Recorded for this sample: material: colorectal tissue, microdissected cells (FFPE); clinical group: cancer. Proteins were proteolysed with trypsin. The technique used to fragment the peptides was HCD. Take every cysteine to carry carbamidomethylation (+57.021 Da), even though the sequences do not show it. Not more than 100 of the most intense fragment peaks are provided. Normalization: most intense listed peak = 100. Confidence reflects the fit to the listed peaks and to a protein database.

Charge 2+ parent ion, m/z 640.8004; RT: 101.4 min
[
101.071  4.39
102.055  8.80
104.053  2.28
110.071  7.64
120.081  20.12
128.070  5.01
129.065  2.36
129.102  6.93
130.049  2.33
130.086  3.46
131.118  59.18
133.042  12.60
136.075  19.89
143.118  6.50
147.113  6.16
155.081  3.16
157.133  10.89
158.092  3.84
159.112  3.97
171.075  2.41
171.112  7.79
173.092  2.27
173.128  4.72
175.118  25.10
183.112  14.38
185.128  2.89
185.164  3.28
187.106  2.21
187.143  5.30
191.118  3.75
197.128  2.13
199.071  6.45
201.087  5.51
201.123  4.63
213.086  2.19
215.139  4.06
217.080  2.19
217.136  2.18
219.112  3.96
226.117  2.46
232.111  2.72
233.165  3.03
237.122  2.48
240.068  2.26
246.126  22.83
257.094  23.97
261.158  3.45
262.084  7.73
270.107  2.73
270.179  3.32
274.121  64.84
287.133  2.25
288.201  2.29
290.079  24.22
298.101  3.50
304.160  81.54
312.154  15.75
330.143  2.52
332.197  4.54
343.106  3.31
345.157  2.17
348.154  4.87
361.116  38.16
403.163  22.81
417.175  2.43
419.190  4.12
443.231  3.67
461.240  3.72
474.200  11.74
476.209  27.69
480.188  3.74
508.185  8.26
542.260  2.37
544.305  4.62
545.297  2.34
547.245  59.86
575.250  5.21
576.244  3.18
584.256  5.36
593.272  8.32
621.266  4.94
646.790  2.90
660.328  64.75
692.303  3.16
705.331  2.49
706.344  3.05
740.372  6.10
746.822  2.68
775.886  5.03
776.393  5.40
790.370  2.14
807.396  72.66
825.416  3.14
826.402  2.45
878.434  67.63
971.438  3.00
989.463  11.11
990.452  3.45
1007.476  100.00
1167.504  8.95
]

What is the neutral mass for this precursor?
1279.586 Da, calculated as (m/z − 1.00728) × 2.

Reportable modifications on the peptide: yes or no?
Modifications to report: none.

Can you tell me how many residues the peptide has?
It has 11 residues.

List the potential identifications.
LCEAFLAGDER
Confidence: 99%

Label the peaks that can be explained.
175.12: y1, 304.16: y2, 419.19: y3, 476.21: y4, 547.25: y5, 660.33: y6, 807.40: y7, 878.43: y8, 1007.48: y9, 1167.50: y10, 584.26: y10^2+, 274.12: b2, 403.16: b3, 474.20: b4, 621.27: b5, 158.09: y1-NH3, 287.13: y2-NH3, 790.37: y7-NH3, 989.46: y9-H2O, 990.45: y9-NH3, 575.25: y10-H2O^2+, 246.13: a2, 593.27: a5, 101.07: AG-CO internal, 129.07: AG internal, 157.13: LA-CO internal, 173.09: EA-CO internal, 185.13: LA internal, 191.12: AF-CO internal, 201.09: EA internal, 219.11: AF internal, 233.17: FL-CO internal, 261.16: FL internal, 262.08: CE-CO internal, 290.08: CE internal, 330.14: EAF-H2O internal, 332.20: AFL internal, 343.11: CEA-H2O internal, 348.15: EAF internal, 361.12: CEA internal, 461.24: EAFL internal, 508.19: CEAF internal, 102.06: immonium E, 120.08: immonium F, 133.04: immonium C(cam)